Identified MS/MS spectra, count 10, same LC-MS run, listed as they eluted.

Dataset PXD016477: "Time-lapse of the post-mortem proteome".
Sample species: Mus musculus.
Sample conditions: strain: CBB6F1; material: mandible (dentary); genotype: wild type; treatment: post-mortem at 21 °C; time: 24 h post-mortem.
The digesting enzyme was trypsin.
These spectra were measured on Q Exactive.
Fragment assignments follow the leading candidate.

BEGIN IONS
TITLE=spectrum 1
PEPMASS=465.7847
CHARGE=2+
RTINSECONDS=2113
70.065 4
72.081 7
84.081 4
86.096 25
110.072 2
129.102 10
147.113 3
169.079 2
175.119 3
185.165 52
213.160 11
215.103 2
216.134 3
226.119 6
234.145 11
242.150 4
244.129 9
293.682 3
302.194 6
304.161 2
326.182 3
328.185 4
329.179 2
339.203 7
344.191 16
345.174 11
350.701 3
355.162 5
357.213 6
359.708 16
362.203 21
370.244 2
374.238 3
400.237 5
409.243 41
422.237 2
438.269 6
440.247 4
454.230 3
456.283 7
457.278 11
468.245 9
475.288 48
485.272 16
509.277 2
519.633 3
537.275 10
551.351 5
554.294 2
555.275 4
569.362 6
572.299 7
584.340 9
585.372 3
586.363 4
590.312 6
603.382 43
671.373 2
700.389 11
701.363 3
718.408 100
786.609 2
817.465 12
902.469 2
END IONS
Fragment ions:
* 147.113 = y1 +K
* 234.145 = y2 +S
* 362.203 = y3 +Q
* 475.288 = y4 +L
* 603.382 = y5 +K
* 302.194 = y5(2+)
* 718.408 = y6 +D
* 359.708 = y6(2+)
* 409.243 = y7(2+) +V
* 213.160 = b2 +LV
* 328.185 = b3 +D
* 456.283 = b4 +K
* 569.362 = b5 +L
* 129.102 = y1-H2O
* 216.134 = y2-H2O
* 344.191 = y3-H2O
* 345.174 = y3-NH3
* 457.278 = y4-H2O
* 585.372 = y5-H2O
* 293.682 = y5-NH3(2+)
* 350.701 = y6-H2O(2+)
* 400.237 = y7-H2O(2+)
* 438.269 = b4-H2O
* 551.351 = b5-H2O
* 185.165 = a2
* 215.103 = int. VD
* 242.150 = int. LQ
* 244.129 = int. DK
* 329.179 = int. LQS
* 357.213 = int. DKL
* 370.244 = int. KLQ
* 485.272 = int. DKLQ
* 72.081 = V immonium
* 84.081 = K-NH3 immonium
* 86.096 = L/I immonium
Best candidate: LVDKLQSK
ID confidence: almost certain
Mass error: +0.3 ppm | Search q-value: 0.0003 | Neutral mass: 929.555 Da | Cleavage: one end was not made by the enzyme

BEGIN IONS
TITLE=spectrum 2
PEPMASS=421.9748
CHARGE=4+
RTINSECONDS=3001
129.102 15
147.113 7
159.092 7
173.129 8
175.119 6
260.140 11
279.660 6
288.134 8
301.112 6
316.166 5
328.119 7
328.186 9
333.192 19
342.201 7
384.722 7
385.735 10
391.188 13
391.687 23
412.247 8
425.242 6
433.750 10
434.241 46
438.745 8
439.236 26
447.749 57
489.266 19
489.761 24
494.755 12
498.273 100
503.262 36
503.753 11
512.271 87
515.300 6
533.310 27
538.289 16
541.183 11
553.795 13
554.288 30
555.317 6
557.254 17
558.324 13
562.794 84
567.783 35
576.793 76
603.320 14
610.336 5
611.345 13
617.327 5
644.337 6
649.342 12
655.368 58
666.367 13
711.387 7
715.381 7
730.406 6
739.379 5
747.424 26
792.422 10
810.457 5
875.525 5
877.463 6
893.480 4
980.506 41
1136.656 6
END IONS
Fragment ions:
* 147.113 = y1 +K
* 333.192 = y2 +W
* 434.241 = y3 +T
* 533.310 = y4 +V
* 342.201 = b5(2+)
* 447.749 = b7(2+) +PN
* 512.271 = b8(2+) +E
* 576.793 = b9(2+) +E
* 129.102 = y1-H2O
* 316.166 = y2-NH3
* 515.300 = y4-H2O
* 644.337 = y5-H2O
* 666.367 = b5-NH3
* 877.463 = b7-NH3
* 438.745 = b7-H2O(2+)
* 439.236 = b7-NH3(2+)
* 503.262 = b8-H2O(2+)
* 503.753 = b8-NH3(2+)
* 567.783 = b9-H2O(2+)
* 617.327 = b10-H2O(2+)
* 260.140 = int. TW-CO
* 288.134 = int. TW
* 159.092 = W immonium
Best candidate: QRELRPNEEVTWK
ID confidence: almost certain
Mass error: +0.5 ppm | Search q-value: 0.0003 | Protein: NADH dehydrogenase [ubiquinone] 1 beta subcomplex subunit 1 (Ndufb1, P0DN34) | Neutral mass: 1683.870 Da | Cleavage: one end was not made by the enzyme

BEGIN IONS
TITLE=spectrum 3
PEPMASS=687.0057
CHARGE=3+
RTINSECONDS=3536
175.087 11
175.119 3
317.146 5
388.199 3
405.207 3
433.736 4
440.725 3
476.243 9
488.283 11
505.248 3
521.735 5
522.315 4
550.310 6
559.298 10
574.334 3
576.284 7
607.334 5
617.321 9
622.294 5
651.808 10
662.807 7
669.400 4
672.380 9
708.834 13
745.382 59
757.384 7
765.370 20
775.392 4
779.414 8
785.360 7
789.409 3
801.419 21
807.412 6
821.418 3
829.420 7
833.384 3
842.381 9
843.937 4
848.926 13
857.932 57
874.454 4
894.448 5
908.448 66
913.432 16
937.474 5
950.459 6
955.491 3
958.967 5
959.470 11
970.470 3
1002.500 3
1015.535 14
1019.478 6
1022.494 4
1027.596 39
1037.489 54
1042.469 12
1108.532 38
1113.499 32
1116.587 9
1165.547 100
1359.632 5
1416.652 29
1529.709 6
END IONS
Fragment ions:
* 175.119 = y1 +R
* 488.283 = y4 +ALE
* 617.321 = y5 +E
* 745.382 = y7 +GA
* 908.448 = y8 +Y
* 1037.489 = y9 +E
* 1108.532 = y10 +A
* 1165.547 = y11 +G
* 651.808 = y12(2+) +H
* 1359.632 = y13 +G
* 1416.652 = y14 +G
* 708.834 = y14(2+)
* 765.370 = y15(2+) +I
* 829.420 = y16(2+) +K
* 857.932 = y17(2+) +G
* 958.967 = y18(2+) +W(ox)
* 476.243 = b10(2+)
* 576.284 = b12(2+) +AE
* 1019.478 = y9-H2O
* 848.926 = y17-H2O(2+)
* 950.459 = y18-NH3(2+)
* 388.199 = int. W(ox)GK
* 959.470 = y18(2+) M+1
Best candidate: AAW(ox)GKIGGHGAEYGAEALER
ID confidence: highly likely
Mass error: +1.6 ppm | Neutral mass: 2057.995 Da

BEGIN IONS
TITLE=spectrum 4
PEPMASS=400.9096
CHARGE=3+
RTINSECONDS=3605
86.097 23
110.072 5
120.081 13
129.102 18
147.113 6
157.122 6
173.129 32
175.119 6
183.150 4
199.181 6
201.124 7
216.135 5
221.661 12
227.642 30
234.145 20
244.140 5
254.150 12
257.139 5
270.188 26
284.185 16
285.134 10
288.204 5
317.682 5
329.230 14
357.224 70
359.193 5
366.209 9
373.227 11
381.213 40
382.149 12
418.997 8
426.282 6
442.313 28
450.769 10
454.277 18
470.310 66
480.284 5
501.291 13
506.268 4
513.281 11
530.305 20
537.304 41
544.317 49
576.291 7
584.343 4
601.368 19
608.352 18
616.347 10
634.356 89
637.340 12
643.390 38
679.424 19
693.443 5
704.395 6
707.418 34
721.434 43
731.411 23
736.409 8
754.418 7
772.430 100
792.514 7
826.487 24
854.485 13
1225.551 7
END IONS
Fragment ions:
* 147.113 = y1 +K
* 234.145 = y2 +S
* 381.213 = y3 +F
* 480.284 = y4 +V
* 537.304 = y5 +G
* 634.356 = y6 +P
* 317.682 = y6(2+)
* 731.411 = y7 +P
* 366.209 = y7(2+)
* 544.317 = y10(2+) +SRI
* 201.124 = b2 +IS
* 357.224 = b3 +R
* 470.310 = b4 +I
* 284.185 = b5(2+) +P
* 721.434 = b7 +PG
* 129.102 = y1-H2O
* 216.135 = y2-H2O
* 616.347 = y6-H2O
* 826.487 = y8-H2O
* 173.129 = a2
* 329.230 = a3
* 442.313 = a4
* 693.443 = a7
* 244.140 = int. SR
* 254.150 = int. PGV
* 454.277 = int. SRIP
* 86.097 = L/I immonium
* 120.081 = F immonium
Best candidate: ISRIPPGVFSK
ID confidence: almost certain
Mass error: +3.6 ppm | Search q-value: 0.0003 | Protein: Prolargin (Prelp, Q9JK53) | Neutral mass: 1199.707 Da | Cleavage: one end was not made by the enzyme

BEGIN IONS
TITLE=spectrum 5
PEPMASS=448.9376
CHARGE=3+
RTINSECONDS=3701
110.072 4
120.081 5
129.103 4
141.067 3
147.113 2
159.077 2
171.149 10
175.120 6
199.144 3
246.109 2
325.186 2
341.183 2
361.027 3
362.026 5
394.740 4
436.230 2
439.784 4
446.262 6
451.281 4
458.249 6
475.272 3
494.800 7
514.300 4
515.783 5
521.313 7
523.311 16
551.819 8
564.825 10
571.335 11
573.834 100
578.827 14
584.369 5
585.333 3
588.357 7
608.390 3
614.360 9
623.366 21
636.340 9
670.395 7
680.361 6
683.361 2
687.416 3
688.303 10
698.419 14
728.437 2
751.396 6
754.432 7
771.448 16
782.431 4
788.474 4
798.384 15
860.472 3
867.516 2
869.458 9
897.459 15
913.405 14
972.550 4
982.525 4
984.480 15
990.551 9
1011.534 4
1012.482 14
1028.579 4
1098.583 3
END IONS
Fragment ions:
* 175.120 = y1 +R
* 475.272 = y4 +SGR
* 588.357 = y5 +L
* 687.416 = y6 +V
* 788.474 = y7 +T
* 394.740 = y7(2+)
* 451.281 = y8(2+) +L
* 494.800 = y9(2+) +S
* 523.311 = y10(2+) +G
* 573.834 = y11(2+) +T
* 623.366 = y12(2+) +V
* 199.144 = b2 +VV
* 458.249 = y4-NH3
* 571.335 = y5-NH3
* 670.395 = y6-NH3
* 771.448 = y7-NH3
* 1028.579 = y10-NH3
* 514.300 = y10-H2O(2+)
* 564.825 = y11-H2O(2+)
* 614.360 = y12-H2O(2+)
* 171.149 = a2
* 141.067 = int. TG-H2O
* 159.077 = int. TG
* 246.109 = int. TGS
Best candidate: VVTGSLTVLSGRR
ID confidence: almost certain
Mass error: +1.8 ppm | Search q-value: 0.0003 | Protein: EMILIN-1 (Emilin1, Q99K41) | Neutral mass: 1343.791 Da | Cleavage: one end was not made by the enzyme

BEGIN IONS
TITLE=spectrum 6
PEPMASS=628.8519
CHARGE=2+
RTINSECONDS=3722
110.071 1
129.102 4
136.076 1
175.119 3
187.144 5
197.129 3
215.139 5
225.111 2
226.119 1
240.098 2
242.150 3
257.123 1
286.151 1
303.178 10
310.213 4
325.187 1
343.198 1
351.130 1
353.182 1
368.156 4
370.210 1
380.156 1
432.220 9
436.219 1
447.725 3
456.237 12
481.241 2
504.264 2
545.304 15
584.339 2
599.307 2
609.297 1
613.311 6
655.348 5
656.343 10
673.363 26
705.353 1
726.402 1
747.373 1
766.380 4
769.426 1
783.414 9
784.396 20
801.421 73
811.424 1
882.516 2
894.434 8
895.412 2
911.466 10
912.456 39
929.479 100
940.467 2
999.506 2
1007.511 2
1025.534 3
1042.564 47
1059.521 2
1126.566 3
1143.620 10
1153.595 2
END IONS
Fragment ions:
* 175.119 = y1 +R
* 303.178 = y2 +Q
* 432.220 = y3 +E
* 545.304 = y4 +L
* 673.363 = y5 +Q
* 801.421 = y6 +Q
* 929.479 = y7 +Q
* 1042.564 = y8 +I
* 1143.620 = y9 +T
* 215.139 = b2 +LT
* 584.339 = b5 +IQQ
* 286.151 = y2-NH3
* 655.348 = y5-H2O
* 783.414 = y6-H2O
* 784.396 = y6-NH3
* 911.466 = y7-H2O
* 912.456 = y7-NH3
* 456.237 = y7-H2O(2+)
* 1025.534 = y8-NH3
* 197.129 = b2-H2O
* 310.213 = b3-H2O
* 187.144 = a2
* 242.150 = int. IQ
* 257.123 = int. QQ
* 325.187 = int. TIQ-H2O
* 343.198 = int. TIQ
* 370.210 = int. IQQ
Best candidate: LTIQQQLEQR
ID confidence: almost certain
Mass error: +0.6 ppm | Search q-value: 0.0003 | Protein: Inter alpha-trypsin inhibitor, heavy chain 4 (Itih4, A6X935) | Neutral mass: 1255.689 Da | Cleavage: one end was not made by the enzyme

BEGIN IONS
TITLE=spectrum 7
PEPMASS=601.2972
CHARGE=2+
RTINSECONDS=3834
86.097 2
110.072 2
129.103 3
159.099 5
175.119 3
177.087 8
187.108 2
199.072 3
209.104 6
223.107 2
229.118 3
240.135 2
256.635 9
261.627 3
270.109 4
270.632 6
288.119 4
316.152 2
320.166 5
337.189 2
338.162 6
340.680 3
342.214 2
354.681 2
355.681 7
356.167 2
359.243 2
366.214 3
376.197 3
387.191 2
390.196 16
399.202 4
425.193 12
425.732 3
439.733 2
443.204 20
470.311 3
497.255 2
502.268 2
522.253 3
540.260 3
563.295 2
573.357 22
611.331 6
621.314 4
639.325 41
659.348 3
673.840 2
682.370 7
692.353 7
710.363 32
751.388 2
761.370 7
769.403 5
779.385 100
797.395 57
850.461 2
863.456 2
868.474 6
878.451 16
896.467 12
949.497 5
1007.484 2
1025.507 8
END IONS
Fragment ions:
* 177.087 = y2 +SA
* 209.104 = b2 +HA
* 443.204 = b4 +FS
* 540.260 = b5 +P
* 639.325 = b6 +V
* 320.166 = b6(2+)
* 710.363 = b7 +A
* 355.681 = b7(2+)
* 797.395 = b8 +S
* 399.202 = b8(2+)
* 896.467 = b9 +V
* 1025.507 = b10 +E
* 288.119 = y3-H2O
* 387.191 = y4-H2O
* 338.162 = b3-H2O
* 425.193 = b4-H2O
* 621.314 = b6-H2O
* 692.353 = b7-H2O
* 779.385 = b8-H2O
* 390.196 = b8-H2O(2+)
* 878.451 = b9-H2O
* 439.733 = b9-H2O(2+)
* 611.331 = a6
* 682.370 = a7
* 769.403 = a8
* 868.474 = a9
* 187.108 = int. SV
* 229.118 = int. VE
* 316.152 = int. SVE
* 110.072 = H immonium
Best candidate: HAFSPVASVESA
ID confidence: almost certain
Mass error: +2.0 ppm | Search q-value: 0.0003 | Protein: Alpha-2-HS-glycoprotein (Ahsg, P29699) | Neutral mass: 1200.580 Da | Cleavage: one end was not made by the enzyme

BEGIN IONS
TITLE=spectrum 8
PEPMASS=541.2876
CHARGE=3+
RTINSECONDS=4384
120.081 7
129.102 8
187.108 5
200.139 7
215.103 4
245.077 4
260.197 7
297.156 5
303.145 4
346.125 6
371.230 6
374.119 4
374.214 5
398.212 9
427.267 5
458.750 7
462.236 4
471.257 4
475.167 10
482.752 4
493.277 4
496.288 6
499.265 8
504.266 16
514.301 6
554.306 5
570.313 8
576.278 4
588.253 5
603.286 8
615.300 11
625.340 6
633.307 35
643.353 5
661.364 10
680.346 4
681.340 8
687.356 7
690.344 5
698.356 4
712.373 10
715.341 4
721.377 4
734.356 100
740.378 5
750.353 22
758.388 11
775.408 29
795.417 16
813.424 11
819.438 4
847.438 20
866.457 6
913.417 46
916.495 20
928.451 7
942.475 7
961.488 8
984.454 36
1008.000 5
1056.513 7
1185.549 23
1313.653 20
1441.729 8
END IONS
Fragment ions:
* 260.197 = y2 +LK
* 504.266 = y4 +DE
* 633.307 = y5 +E
* 734.356 = y6 +T
* 847.438 = y7 +I
* 961.488 = y8 +N
* 200.139 = b2 +AK
* 427.267 = b4 +NL
* 514.301 = b5 +S
* 661.364 = b6 +F
* 775.408 = b7 +N
* 129.102 = y1-H2O
* 371.230 = y3-H2O
* 615.300 = y5-H2O
* 297.156 = b3-NH3
* 496.288 = b5-H2O
* 643.353 = b6-H2O
* 758.388 = b7-NH3
* 245.077 = int. ED
* 346.125 = int. TED
* 374.119 = int. EDE
* 462.236 = int. NLSF
* 475.167 = int. TEDE
* 120.081 = F immonium
Best candidate: AKNLSFNITEDELK
ID confidence: almost certain
Mass error: +3.1 ppm | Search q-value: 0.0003 | Protein: Nucleolin (Ncl, P09405) | Neutral mass: 1620.841 Da | Cleavage: one end was not made by the enzyme

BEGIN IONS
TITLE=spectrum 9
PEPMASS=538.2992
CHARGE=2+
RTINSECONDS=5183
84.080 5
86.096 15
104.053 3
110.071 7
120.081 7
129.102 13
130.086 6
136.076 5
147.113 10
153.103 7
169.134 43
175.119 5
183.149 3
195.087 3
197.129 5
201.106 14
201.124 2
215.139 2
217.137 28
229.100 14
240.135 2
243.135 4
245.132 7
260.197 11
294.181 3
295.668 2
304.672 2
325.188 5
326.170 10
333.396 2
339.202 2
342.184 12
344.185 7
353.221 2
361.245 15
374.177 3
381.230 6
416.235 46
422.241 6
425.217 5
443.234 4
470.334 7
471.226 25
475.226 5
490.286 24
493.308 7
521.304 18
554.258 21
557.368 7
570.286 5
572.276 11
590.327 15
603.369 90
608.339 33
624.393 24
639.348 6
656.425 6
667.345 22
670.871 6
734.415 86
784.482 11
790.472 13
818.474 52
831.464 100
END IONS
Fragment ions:
* 147.113 = y1 +K
* 260.197 = y2 +L
* 361.245 = y3 +T
* 490.286 = y4 +E
* 603.369 = y5 +L
* 734.415 = y6 +M
* 831.464 = y7 +P
* 416.235 = y7(2+)
* 245.132 = b2 +LM
* 342.184 = b3 +P
* 129.102 = y1-H2O
* 130.086 = y1-NH3
* 217.137 = a2
* 197.129 = int. TL-H2O
* 201.106 = int. MP-CO
* 215.139 = int. TL
* 229.100 = int. MP
* 243.135 = int. LE
* 326.170 = int. LET-H2O
* 344.185 = int. LET
* 374.177 = int. MLE
* 471.226 = int. PMLE
* 572.276 = int. PMLET
* 84.080 = K-NH3 immonium
* 86.096 = L/I immonium
* 104.053 = M immonium
Best candidate: LMPMLETLK
ID confidence: almost certain
Mass error: +2.0 ppm | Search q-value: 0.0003 | Protein: Apolipoprotein A-I (Apoa1, Q00623) | Neutral mass: 1074.584 Da | Cleavage: one end was not made by the enzyme

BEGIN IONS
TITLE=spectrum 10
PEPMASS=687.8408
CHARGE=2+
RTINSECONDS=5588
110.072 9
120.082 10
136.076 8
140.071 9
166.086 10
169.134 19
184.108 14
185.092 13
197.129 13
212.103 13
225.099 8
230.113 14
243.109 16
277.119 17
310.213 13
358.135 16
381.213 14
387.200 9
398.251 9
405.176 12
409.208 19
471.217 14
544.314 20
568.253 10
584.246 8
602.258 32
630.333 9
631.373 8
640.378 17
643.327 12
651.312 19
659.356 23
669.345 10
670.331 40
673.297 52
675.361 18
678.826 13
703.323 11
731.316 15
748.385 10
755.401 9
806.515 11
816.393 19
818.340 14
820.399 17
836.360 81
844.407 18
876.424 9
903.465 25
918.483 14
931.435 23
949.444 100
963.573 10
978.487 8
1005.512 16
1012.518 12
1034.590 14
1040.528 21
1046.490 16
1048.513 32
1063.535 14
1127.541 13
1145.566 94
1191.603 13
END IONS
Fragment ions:
* 243.109 = y2 +HS
* 358.135 = y3 +D
* 471.217 = y4 +L
* 602.258 = y5 +M
* 673.297 = y6 +A
* 836.360 = y7 +Y
* 949.444 = y8 +L
* 1048.513 = y9 +V
* 1145.566 = y10 +P
* 230.113 = b2 +QT
* 225.099 = y2-H2O
* 584.246 = y5-H2O
* 931.435 = y8-H2O
* 212.103 = b2-H2O
* 409.208 = b4-NH3
* 169.134 = int. PV-CO
* 197.129 = int. PV
* 310.213 = int. PVL
* 544.314 = int. PVLYA
* 110.072 = H immonium
* 136.076 = Y immonium
Best candidate: QTPVLYAMLDHS
ID confidence: almost certain
Mass error: +1.5 ppm | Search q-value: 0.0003 | Protein: Myelin protein P0 (Mpz, P27573) | Neutral mass: 1373.667 Da | Cleavage: one end was not made by the enzyme